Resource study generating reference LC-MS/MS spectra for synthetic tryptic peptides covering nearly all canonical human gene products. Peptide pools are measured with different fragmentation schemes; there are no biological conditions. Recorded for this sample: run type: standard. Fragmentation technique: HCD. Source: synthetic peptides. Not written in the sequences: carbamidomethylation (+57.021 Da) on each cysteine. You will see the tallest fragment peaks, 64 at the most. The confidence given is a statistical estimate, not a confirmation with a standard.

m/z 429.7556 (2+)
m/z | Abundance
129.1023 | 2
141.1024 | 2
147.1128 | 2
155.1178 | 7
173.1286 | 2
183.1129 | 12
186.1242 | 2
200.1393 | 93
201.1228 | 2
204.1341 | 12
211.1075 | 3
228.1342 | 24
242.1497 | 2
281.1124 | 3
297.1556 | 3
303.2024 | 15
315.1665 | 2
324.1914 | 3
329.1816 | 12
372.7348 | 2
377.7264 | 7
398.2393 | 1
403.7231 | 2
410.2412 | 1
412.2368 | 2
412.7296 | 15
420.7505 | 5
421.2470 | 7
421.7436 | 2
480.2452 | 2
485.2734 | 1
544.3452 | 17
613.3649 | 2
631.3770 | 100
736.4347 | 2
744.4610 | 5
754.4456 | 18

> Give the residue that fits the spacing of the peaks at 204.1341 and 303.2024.
gap=99.0683; residue=valine (V); residue mass=99.0684

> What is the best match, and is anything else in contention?
  NLSIQVGK (99%)

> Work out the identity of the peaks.
  129.1023 y1-18
  147.1128 y1
  173.1286 LS-28 internal
  183.1129 LS-18 internal
  186.1242 y2-18
  200.1393 a2
  201.1228 LS internal
  204.1341 y2
  211.1075 b2-17
  228.1342 b2
  242.1497 IQ internal
  297.1556 b3-18
  303.2024 y3
  315.1665 b3
  329.1816 SIQ internal
  372.7348 y7(2+)
  398.2393 IQVG internal
  410.2412 b4-18
  420.7505 precursor-18(2+)
  421.2470 precursor-17(2+)
  544.3452 y5
  613.3649 y6-18
  631.3770 y6
  744.4610 y7

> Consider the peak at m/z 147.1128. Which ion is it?
The peak at m/z 147.1128 is the ion y1, which here means the last residue (K), charge 1+.